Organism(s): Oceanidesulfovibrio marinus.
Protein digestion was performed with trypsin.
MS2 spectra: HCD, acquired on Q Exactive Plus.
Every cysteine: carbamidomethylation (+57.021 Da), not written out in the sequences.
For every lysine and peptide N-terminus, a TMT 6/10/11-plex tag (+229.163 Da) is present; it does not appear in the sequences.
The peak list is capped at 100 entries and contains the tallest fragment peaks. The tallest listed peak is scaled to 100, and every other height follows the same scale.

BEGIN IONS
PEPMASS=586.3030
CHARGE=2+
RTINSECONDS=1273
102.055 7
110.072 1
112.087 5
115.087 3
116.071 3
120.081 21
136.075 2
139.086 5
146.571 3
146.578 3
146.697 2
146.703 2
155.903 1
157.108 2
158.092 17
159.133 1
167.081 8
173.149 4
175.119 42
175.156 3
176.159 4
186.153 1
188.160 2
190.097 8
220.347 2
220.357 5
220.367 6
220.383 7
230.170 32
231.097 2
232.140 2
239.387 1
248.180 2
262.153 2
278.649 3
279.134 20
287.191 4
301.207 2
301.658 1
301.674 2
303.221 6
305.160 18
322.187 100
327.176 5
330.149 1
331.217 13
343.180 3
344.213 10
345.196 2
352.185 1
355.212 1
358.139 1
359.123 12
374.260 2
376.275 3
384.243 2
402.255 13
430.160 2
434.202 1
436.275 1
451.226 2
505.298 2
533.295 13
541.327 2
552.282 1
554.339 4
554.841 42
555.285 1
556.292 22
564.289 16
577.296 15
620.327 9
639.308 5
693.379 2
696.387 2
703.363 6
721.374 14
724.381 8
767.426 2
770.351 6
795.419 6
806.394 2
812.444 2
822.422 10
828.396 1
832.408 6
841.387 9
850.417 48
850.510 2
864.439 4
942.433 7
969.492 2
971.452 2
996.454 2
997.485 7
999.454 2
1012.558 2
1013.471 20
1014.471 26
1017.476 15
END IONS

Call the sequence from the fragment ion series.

The precursor is at m/z 586.3030, its charge is 2+, and its neutral mass is 1170.591 Da.

y ladder as read from the C-terminus, with water plus a proton (19.018) as the base:
y1 175.119: +156.101 = R
y2 322.187: +147.068 = F
y3 451.226: +129.039 = E
y4 552.282: +101.056 = T
y5 639.308: +87.026 = S
y6 770.351: +131.043 = M
y7 841.387: +71.036 = A
MH+ minus the last y ion: 330.21 = T with the terminal +229.16

b series (read from the N-terminus; start 1.007, a proton):
b1 331.217: +330.210 = T with the terminal +229.16
b2 402.255: +71.038 = A
b3 533.295: +131.040 = M
b4 620.327: +87.032 = S
b5 721.374: +101.047 = T
b6 850.417: +129.043 = E
b7 997.485: +147.068 = F
From the last b ion to the whole peptide (MH+ - H2O): 156.10 = R

The peptide that matches is TAMSTEFR, with a calculated mass of 1170.591 Da.

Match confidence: 0.99
Annotated peaks: 175.119 -> y1, 322.187 -> y2, 451.226 -> y3, 552.282 -> y4, 639.308 -> y5, 770.351 -> y6, 841.387 -> y7, 331.217 -> b1, 402.255 -> b2, 533.295 -> b3, 620.327 -> b4, 721.374 -> b5, 850.417 -> b6, 997.485 -> b7, 157.108 -> y1-H2O, 158.092 -> y1-NH3, 305.160 -> y2-NH3, 434.202 -> y3-NH3, 384.243 -> b2-H2O, 703.363 -> b5-H2O, 832.408 -> b6-H2O, 303.221 -> a1, 374.260 -> a2, 505.298 -> a3, 693.379 -> a5, 822.422 -> a6, 969.492 -> a7, 577.296 -> parent-H2O^2, 231.097 -> TE internal, 102.055 -> imm(E), 112.087 -> imm(R-NH3), 120.081 -> imm(F), 230.170 -> whole tag